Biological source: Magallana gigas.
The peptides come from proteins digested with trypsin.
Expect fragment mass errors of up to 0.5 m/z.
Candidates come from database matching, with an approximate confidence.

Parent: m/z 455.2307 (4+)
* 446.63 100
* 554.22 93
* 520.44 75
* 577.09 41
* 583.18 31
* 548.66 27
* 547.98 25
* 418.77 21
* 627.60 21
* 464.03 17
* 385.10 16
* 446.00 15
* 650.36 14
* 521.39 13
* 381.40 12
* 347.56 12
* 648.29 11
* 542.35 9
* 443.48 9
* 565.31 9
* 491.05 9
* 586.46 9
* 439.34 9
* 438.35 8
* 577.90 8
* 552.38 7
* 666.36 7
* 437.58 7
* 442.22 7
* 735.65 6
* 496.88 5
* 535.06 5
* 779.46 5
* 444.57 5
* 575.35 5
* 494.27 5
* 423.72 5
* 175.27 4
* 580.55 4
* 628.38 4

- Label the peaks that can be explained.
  {"347.56": "y9(3+)", "381.40": "b8-H2O(2+)", "385.10": "y10(3+)", "418.77": "y11(3+)", "446.63": "b9(2+)", "464.03": "y8(2+)", "494.27": "b5", "496.88": "y13(3+)", "520.44": "y9(2+)", "535.06": "y14(3+)", "554.22": "y15(3+)", "565.31": "b6", "577.09": "y10(2+)", "583.18": "y16(3+)", "627.60": "y11(2+)", "648.29": "b7-H2O", "666.36": "b7", "779.46": "b8"}

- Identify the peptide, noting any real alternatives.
  ASGDYATIISHNPDTKK
P(correct): 0.99

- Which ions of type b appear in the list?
  b5, b6, b7, b8 and b9.

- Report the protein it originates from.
  Large ribosomal subunit protein uL2 (A0A8W8MPJ5), residues 166 to 182; it is shared, with other genes numbering 3.

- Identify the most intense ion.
  The ion at m/z 446.63 is b9(2+), corresponding to the first 9 residues (ASGDYATII), charge 2+.

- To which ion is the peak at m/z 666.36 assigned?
  Identity of m/z 666.36: b7 - the first 7 residues (ASGDYAT), charge 1+.